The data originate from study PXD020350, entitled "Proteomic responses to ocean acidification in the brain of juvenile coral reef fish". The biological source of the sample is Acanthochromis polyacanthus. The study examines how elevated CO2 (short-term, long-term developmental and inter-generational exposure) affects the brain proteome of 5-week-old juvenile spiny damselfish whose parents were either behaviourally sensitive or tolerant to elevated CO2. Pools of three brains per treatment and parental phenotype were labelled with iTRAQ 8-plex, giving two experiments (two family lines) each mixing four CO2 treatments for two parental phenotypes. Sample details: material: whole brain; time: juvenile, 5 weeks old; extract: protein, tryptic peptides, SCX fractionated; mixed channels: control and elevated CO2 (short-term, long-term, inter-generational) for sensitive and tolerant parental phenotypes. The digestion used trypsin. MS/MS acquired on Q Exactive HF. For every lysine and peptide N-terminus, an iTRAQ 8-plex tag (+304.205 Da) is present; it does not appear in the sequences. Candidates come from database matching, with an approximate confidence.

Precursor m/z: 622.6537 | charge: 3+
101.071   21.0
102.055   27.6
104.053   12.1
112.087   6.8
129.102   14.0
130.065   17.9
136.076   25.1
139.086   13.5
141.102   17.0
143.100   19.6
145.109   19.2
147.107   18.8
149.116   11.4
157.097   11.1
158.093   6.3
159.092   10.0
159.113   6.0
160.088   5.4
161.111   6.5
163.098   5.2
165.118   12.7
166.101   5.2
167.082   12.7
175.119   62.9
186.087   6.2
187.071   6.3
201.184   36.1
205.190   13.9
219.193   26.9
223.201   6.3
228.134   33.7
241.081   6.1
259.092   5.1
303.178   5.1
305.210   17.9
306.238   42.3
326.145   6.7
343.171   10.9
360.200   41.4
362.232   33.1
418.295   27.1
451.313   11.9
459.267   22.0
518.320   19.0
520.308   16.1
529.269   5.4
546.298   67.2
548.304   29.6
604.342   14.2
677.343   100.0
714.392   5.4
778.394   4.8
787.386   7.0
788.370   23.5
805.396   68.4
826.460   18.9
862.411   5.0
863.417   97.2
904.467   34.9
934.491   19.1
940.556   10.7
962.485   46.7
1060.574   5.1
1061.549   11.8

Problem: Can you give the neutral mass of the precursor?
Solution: The value is 1864.939 Da, the product of (m/z − 1.00728) and 3.

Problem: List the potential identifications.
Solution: GWEEGVVQMSVGQR
Conf.: high

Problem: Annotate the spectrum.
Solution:
m/z 101.071: immonium Q
m/z 102.055: immonium E
m/z 104.053: immonium M
m/z 112.087: immonium R-NH3
m/z 129.102: int GV-CO
m/z 157.097: int GV
m/z 158.093: y1-NH3
m/z 159.092: immonium W
m/z 175.119: y1
m/z 186.087: int GQ
m/z 187.071: int EG
m/z 228.134: int VQ
m/z 241.081: int EE-H2O
m/z 259.092: int EE
m/z 303.178: y2
m/z 305.210: cleaved tag
m/z 343.171: y3-NH3
m/z 360.200: y3
m/z 362.232: b1
m/z 459.267: y4
m/z 520.308: a2
m/z 529.269: y5-NH3
m/z 546.298: y5
m/z 548.304: b2
m/z 677.343: b3
m/z 787.386: y7-H2O
m/z 788.370: y7-NH3
m/z 805.396: y7
m/z 863.417: b5
m/z 904.467: y8
m/z 934.491: a6
m/z 962.485: b6
m/z 1060.574: y10
m/z 1061.549: b7

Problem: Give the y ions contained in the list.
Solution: y1, y2, y3, y4, y5, y7, y8 and y10.

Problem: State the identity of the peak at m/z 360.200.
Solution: The ion y3 gives the peak at m/z 360.200; it corresponds to the last 3 residues (GQR), charge 1+.

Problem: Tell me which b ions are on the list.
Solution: b1, b2, b3, b5, b6 and b7.